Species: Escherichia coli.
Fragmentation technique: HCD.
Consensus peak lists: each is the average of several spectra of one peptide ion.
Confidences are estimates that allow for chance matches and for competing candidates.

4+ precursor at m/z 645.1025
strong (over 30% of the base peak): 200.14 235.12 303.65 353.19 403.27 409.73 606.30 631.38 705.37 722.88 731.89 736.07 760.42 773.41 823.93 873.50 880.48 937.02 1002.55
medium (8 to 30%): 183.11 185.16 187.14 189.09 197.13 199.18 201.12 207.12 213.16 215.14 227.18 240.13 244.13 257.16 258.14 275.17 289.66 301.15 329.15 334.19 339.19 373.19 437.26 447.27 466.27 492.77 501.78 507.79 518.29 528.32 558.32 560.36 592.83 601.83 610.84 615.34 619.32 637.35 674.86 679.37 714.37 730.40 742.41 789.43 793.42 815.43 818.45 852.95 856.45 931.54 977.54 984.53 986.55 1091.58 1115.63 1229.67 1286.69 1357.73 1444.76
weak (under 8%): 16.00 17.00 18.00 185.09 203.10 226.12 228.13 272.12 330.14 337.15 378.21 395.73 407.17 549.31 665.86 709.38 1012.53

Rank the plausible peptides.
AKGDPHVLLTTSAGNIELELDKQK (confidence 0.99)

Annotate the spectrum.
183.11,b2-NH3
185.09,int. TT-H2O
185.16,int. VL-CO
187.14,int. LT-CO
189.09,int. TS
197.13,int. LT-H2O
199.18,int. LL-CO
200.14,b2
203.10,int. TT
207.12,int. PH-CO
213.16,int. VL
215.14,int. LT
226.12,b5-H2O++
227.18,int. LL
228.13,int. NI
235.12,int. PH
240.13,b3-NH3
244.13,int. DK
257.16,b3
258.14,y2-NH3
275.17,y2
301.15,int. KGD
303.65,b6++
330.14,int. SAGN
334.19,int. PHV
353.19,b7++
403.27,y3
407.17,int. GDPH
409.73,b8++
437.26,y7++
447.27,int. PHVL
466.27,b9++
492.77,y8-H2O++
501.78,y8++
507.79,b10-H2O++
518.29,y4
549.31,y9-H2O++
558.32,y9++
560.36,int. PHVLL
601.83,b12-H2O++
606.30,b6
610.84,b12++
615.34,y10++
631.38,y5
637.35,b13-H2O++
665.86,b14-H2O++
674.86,b14++
679.37,y12++
705.37,b7
714.37,y13-NH3++
722.88,y13++
731.89,b15++
736.07,y20+++
742.41,y6-H2O
760.42,y6
773.41,y14++
793.42,y22+++
818.45,b8
823.93,y15++
852.95,b17++
873.50,y7
880.48,y16++
931.54,b9
937.02,y17++
977.54,y18-H2O++
984.53,y8-H2O
986.55,y18++
1002.55,y8
1115.63,y9
1229.67,y10
1286.69,y11
1357.73,y12
1444.76,y13

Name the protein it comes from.
Peptidyl-prolyl cis-trans isomerase A (ppiA, P0AFL3), residues 25 to 48.

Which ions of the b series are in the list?
b2, b3, b6, b7, b8, b9, b12, b14, b15 and b17.

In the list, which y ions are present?
y2, y3, y4, y5, y6, y7, y8, y9, y10, y11, y12, y13, y14, y15, y16, y17, y18, y20 and y22.